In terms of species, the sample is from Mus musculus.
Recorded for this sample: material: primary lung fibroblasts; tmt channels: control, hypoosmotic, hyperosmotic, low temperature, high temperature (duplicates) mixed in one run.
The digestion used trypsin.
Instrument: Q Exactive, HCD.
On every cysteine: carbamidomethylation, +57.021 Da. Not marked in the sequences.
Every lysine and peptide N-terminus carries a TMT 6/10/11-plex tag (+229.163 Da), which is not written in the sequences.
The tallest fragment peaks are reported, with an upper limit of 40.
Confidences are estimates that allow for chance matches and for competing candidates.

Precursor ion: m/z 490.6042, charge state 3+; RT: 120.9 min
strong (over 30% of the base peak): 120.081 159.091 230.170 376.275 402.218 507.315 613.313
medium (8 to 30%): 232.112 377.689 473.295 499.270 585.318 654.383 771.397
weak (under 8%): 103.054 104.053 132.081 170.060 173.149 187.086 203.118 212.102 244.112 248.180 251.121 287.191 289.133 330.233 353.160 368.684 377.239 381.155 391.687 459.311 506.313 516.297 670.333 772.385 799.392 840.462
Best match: no confident match
Precursor neutral mass: 1468.791 Da